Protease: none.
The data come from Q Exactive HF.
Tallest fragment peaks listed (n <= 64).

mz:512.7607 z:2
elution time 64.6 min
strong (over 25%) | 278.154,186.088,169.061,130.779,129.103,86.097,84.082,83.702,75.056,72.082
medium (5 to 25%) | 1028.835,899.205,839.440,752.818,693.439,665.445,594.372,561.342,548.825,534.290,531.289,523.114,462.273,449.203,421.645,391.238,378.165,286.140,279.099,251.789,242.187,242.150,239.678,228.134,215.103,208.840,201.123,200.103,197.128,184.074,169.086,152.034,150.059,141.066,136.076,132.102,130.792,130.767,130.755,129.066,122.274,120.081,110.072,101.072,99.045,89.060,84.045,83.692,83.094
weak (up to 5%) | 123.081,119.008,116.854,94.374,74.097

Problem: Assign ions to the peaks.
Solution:
72.082 V immonium
84.045 Q-NH3 immonium
84.082 K-NH3 immonium
86.097 L/I immonium
101.072 Q immonium
136.076 Y immonium
150.059 y1
169.061 b2-NH3
186.088 b2
278.154 y2
286.140 int(DVA)
378.165 int(YDV)
391.238 y3
449.203 int(YDVA)
462.273 y4
561.342 y5
839.440 y7

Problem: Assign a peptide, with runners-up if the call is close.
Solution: GQYDVAIKM (prob. 0.99)

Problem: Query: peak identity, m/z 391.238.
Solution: m/z 391.238 is labelled y3, which refers to the last 3 residues (IKM), charge 1+.

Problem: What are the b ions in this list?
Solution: b2.

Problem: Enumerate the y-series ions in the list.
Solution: y1, y2, y3, y4, y5 and y7.

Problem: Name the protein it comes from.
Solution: Tyrosine-protein kinase BTK (BTK, Q06187), residues 423 to 431.